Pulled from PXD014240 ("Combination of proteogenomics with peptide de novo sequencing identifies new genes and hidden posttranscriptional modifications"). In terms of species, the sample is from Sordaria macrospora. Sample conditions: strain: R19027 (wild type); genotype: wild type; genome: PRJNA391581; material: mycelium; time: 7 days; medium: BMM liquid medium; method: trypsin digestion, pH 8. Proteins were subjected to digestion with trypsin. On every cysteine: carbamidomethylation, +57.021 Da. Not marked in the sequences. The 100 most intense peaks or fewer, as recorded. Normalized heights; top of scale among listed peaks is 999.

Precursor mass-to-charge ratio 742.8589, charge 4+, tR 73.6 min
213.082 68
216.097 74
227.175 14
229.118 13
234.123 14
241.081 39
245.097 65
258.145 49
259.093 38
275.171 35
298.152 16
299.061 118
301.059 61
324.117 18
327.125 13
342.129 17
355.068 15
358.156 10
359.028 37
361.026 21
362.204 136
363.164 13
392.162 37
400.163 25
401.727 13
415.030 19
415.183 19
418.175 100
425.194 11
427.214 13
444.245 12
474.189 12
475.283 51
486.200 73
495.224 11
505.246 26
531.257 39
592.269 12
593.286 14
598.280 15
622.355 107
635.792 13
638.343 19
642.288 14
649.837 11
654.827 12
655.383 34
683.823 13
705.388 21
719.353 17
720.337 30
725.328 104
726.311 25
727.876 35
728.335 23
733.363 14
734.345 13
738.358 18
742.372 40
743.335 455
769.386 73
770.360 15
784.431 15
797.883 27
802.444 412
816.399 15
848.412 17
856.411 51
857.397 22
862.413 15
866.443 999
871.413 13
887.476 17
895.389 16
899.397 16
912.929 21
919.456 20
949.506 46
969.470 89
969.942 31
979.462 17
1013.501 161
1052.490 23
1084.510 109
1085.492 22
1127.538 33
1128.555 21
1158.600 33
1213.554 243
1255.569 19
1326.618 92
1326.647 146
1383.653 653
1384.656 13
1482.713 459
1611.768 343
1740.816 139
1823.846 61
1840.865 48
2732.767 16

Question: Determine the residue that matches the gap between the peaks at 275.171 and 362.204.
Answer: The match is serine (S): gap 87.033, residue mass 87.032.

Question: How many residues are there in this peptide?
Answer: A total of 24 residues.

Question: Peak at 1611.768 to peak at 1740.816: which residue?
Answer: The spacing of 129.048 matches glutamate (E), whose residue mass is 129.043.

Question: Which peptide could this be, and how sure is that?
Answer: KWFQEHIDELGVEETNFPM[Oxidation]FLSQK
Match probability: 0.99

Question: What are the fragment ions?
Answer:
  866.443 y7+
  1383.653 b11+
  1482.713 b12+
  802.444 y7-CH4SO+
  1611.768 b13+
  1213.554 b9+
  1013.501 y8+
  1326.647 b10+
  1740.816 b14+
  362.204 y3+
  1084.510 b8+
  622.355 y5+
  969.470 b16-H2O++
  216.097 internal TN
  769.386 y6+
  1823.846 b15-H2O+
  856.411 b6+
  475.283 y4+
  258.145 y2-NH3+
  949.506 y8-CH4SO+
  241.081 internal EE-H2O
  259.093 internal EE
  392.162 internal FPM[Oxidation]
  275.171 y2+
  1127.538 y9+
  969.942 b16-NH3++
  720.337 internal PM[Oxidation]FLSQ
  797.883 b13-NH3++
  505.246 internal PM[Oxidation]FL
  705.388 y6-CH4SO+
  912.929 b15-NH3++
  415.183 internal DELG
  738.358 prec-H2O++++
  848.412 y7-H2O+
  719.353 b5+
  298.152 b2-NH3+
  862.413 b14-NH3++
  598.280 b9-H2O++
  733.363 b12-NH3++
  229.118 internal ID
  1384.656 b11+ iso1
  683.823 b11-NH3++
  363.164 internal TNF
  654.827 b10-H2O++
  444.245 b3-H2O+
  495.224 internal M[Oxidation]FLS
  358.156 internal IDE